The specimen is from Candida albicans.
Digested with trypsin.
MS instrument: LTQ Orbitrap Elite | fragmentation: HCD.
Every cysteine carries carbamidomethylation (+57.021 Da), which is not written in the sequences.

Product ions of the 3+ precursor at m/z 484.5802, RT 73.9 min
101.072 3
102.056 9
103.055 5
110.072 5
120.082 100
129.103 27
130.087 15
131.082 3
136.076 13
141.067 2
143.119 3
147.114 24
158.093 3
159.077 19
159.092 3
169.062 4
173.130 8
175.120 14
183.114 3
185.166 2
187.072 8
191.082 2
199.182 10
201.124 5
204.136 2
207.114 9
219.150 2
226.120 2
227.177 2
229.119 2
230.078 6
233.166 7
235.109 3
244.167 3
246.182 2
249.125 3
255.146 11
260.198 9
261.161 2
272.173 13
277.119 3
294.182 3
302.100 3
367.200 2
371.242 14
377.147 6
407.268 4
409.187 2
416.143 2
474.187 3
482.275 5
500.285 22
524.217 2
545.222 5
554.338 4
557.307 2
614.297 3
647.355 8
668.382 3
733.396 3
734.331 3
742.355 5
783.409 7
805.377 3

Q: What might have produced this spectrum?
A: FLKDDDAFEVPR
Reliability: 99%

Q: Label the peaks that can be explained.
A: 175.120 = y1+, 272.173 = y2+, 371.242 = y3+, 500.285 = y4+, 647.355 = y5+, 261.161 = b2+, 805.377 = b7+, 158.093 = y1-NH3+, 255.146 = y2-NH3+, 482.275 = y4-H2O+, 233.166 = a2+, 159.077 = internal DA-CO, 187.072 = internal DA, 201.124 = internal EV-CO, 229.119 = internal EV, 249.125 = internal FE-CO, 277.119 = internal FE, 302.100 = internal DDA, 474.187 = internal KDDD, 102.056 = imm. E, 120.082 = imm. F

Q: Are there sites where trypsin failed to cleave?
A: missed=1; after K3.

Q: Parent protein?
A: Protein kinase (ABC1, A0A1D8PCI9), residues 343 to 354.

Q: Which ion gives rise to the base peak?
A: The ion at m/z 120.082 is imm. F, corresponding to the immonium ion of phenylalanine.